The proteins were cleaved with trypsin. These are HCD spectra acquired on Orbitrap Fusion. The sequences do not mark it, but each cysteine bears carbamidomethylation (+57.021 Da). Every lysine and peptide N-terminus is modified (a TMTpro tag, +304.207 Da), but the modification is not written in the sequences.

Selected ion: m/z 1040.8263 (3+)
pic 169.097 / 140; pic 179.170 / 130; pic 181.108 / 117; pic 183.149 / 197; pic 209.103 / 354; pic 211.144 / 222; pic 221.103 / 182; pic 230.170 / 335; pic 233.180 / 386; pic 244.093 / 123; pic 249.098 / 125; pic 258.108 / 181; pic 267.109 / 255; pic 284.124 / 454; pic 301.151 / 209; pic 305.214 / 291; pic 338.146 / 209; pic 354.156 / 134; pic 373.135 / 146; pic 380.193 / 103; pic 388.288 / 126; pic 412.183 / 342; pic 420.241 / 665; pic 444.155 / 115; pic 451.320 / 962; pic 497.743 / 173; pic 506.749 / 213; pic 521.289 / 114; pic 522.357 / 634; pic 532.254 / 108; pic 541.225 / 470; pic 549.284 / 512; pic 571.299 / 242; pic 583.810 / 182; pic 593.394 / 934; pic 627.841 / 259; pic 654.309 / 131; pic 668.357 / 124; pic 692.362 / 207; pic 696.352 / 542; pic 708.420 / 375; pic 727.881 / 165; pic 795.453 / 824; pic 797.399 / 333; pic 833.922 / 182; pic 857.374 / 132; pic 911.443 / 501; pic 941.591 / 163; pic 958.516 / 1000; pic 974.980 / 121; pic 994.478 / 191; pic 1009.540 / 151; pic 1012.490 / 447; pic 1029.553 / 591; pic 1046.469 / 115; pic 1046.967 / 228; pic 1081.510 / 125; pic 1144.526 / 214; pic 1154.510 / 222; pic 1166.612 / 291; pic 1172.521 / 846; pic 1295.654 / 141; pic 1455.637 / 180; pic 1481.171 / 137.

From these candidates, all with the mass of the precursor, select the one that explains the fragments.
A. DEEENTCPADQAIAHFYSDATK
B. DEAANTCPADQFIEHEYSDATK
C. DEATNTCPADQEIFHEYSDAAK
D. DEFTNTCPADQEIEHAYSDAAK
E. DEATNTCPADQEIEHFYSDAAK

DEFTNTCPADQEIEHAYSDAAK, choice D. Match counts for b and y ions: 3 for A, 3 for B, 8 for C, 20 for D and 8 for E.

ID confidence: 0.99
Interpreted peaks: 451.320 (y1+), 522.357 (y2+), 593.394 (y3+), 708.420 (y4+), 795.453 (y5+), 958.516 (y6+), 1029.553 (y7+), 1166.612 (y8+), 583.810 (y8++), 1295.654 (y9+), 974.980 (y15++), 420.241 (b1+), 549.284 (b2+), 696.352 (b3+), 797.399 (b4+), 911.443 (b5+), 1012.490 (b6+), 1172.521 (b7+), 1455.637 (b10+), 1046.469 (b15++), 994.478 (b6-H2O+), 1154.510 (b7-H2O+), 521.289 (a2+), 668.357 (a3+), 1144.526 (a7+), 169.097 (int(PA)), 181.108 (int(HA-CO)), 209.103 (int(HA)), 244.093 (int(DQ)), 249.098 (int(EH-H2O)), 258.108 (int(QE)), 267.109 (int(EH)), 284.124 (int(PAD)), 338.146 (int(EHA)), 373.135 (int(DQE)), 380.193 (int(IEH)), 412.183 (int(PADQ)), 444.155 (int(CPAD)), 541.225 (int(PADQE)), 654.309 (int(PADQEI)), 305.214 (intact tag), 1046.967 (b15++ isotope)